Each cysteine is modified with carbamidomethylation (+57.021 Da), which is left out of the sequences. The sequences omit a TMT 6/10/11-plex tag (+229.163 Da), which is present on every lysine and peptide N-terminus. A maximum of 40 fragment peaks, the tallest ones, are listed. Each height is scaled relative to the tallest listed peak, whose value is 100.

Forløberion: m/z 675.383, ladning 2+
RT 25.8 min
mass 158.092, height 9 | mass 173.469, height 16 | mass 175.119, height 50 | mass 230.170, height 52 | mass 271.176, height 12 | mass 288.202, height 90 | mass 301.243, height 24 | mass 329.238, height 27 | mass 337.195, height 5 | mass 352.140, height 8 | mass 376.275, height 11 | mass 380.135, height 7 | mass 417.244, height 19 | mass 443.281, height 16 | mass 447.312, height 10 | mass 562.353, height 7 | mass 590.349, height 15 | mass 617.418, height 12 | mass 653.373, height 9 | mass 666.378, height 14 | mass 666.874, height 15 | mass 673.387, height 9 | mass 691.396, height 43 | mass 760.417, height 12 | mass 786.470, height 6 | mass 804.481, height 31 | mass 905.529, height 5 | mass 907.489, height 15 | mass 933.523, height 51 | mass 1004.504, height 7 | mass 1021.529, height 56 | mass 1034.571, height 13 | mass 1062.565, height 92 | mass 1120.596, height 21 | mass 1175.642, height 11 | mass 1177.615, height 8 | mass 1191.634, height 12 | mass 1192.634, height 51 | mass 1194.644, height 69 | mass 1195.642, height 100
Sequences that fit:
  VNFTIEEIR (99%)
Theoretical neutral mass: 1348.7554 Da
Share of listed intensity explained: 67%
Cleavages seen: 8 of 8
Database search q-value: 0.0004
From protein: Elongation factor 2 (CTHT_0033570, G0S5T7)
Explained peaks:
1062.565  b7
288.202  y2
1021.529  y8
230.170  cleaved tag
933.523  b6
175.119  y1
691.396  b4
804.481  b5
329.238  b1
301.243  a1
417.244  y3
443.281  b2
666.874  precursor-NH3^2
907.489  y7
590.349  b3
666.378  precursor-H2O^2
1034.571  a7
760.417  y6
271.176  y2-NH3
1175.642  b8
158.092  y1-NH3
673.387  b4-H2O
1004.504  y8-NH3
562.353  a3
786.470  b5-H2O
905.529  a6

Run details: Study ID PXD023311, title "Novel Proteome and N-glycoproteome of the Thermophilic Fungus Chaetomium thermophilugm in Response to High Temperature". Sample origin: Thermochaetoides thermophila. Recorded for this sample: strain: CGMCC 3.17990; material: mycelium; medium: CCM medium; time: 3 days growth; temperature: 30, 50 and 55 °C mixed in one TMT set; fraction: 2. Protein digestion was performed with trypsin. Fragmentation: HCD; instrument: Q Exactive Plus.